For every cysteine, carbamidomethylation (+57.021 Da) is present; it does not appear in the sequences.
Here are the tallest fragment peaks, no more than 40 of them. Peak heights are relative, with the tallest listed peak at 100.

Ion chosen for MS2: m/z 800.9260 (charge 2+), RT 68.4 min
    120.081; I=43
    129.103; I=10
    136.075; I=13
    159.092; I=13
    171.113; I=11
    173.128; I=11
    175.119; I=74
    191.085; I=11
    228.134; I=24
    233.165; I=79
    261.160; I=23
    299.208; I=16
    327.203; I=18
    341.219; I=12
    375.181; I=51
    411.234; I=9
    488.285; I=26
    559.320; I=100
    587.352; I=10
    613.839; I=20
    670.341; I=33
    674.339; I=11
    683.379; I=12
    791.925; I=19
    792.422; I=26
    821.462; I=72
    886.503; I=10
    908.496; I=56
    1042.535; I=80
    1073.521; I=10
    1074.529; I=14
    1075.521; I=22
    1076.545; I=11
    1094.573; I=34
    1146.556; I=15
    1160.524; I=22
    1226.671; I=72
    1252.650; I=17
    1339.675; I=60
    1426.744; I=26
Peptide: SMRPGSVIVDLAAER - 85%; FISGTWSPHVALER at M+1 - 5%
PTMs: none
Elemental formula: C67H117N21O22S
Precursor mass error: -1.8 ppm
Explained intensity: 43%
Measured neutral mass: 1599.837 Da
Peaks accounted for (top candidate):
    120.081; I=43 <?>
    129.103; I=10 <?>
    136.075; I=13 <?>
    159.092; I=13 <?>
    171.113; I=11 <?>
    173.128; I=11 <?>
    175.119; I=74 <y1>
    191.085; I=11 <a2>
    228.134; I=24 <?>
    233.165; I=79 <?>
    261.160; I=23 <?>
    299.208; I=16 <?>
    327.203; I=18 <?>
    341.219; I=12 <?>
    375.181; I=51 <b3>
    411.234; I=9 <?>
    488.285; I=26 <?>
    559.320; I=100 <y5>
    587.352; I=10 <?>
    613.839; I=20 <b12++>
    670.341; I=33 <?>
    674.339; I=11 <y6>
    683.379; I=12 <y13-NH3++>
    791.925; I=19 <parent-H2O++>
    792.422; I=26 <parent-NH3++>
    821.462; I=72 <?>
    886.503; I=10 <y8>
    908.496; I=56 <?>
    1042.535; I=80 <b10>
    1073.521; I=10 <?>
    1074.529; I=14 <?>
    1075.521; I=22 <?>
    1076.545; I=11 <?>
    1094.573; I=34 <?>
    1146.556; I=15 <?>
    1160.524; I=22 <?>
    1226.671; I=72 <b12>
    1252.650; I=17 <?>
    1339.675; I=60 <?>
    1426.744; I=26 <b14>

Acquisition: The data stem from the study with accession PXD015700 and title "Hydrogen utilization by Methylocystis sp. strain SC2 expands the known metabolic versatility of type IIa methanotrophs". The sample originates from Methylocystis hydrogenophila. The sample: strain: SC2; material: cells. Peptides were generated by digestion with trypsin. MS/MS acquired on Q Exactive.